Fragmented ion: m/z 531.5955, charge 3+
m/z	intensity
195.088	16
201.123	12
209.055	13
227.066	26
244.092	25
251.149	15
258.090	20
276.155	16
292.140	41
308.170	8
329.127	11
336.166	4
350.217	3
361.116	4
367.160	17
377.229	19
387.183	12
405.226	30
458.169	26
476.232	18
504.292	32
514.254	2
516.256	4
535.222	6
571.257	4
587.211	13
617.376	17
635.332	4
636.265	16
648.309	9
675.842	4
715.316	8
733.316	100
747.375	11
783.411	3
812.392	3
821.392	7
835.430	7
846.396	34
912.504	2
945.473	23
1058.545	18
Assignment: DQPGHLVLPC[Carbamidomethyl]AEEK
Certainty: high
PTMs: carbamidomethylation on C10
Error: -1.1 ppm
Share of listed intensity explained: 87%
Bonds covered: 8 of 13
Organism: Salmo salar
Neutral mass: 1591.765 Da
Residues whose order the peaks leave open: D1-Q2, P3-H5, A11-E12, E13-K14
Interpreted peaks: 195.09 is int. GH; 227.07 is b2-17; 244.09 is b2; 251.15 is int. HL; 258.09 is int. PC[Carbamidomethyl]; 276.16 is y2; 292.14 is int. PGH; 308.17 is int. GHL; 329.13 is int. PC[Carbamidomethyl]A; 350.22 is int. HLV; 361.12 is int. C[Carbamidomethyl]AE; 367.16 is y6^2+; 387.18 is y3-18; 405.23 is int. PGHL; 458.17 is int. PC[Carbamidomethyl]AE; 476.23 is y4; 504.29 is int. PGHLV; 535.22 is b5; 587.21 is int. PC[Carbamidomethyl]AEE; 617.38 is int. PGHLVL; 636.27 is y5; 648.31 is b6; 715.32 is y6-18; 733.32 is y6; 747.38 is b7; 846.40 is y7; 945.47 is y8; 1058.55 is y9

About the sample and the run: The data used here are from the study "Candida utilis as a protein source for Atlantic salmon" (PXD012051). The sample was sourced from Salmo salar. Conditions of this sample: material: blood plasma. Enzyme used for proteolysis: trypsin. Data acquired on Q Exactive.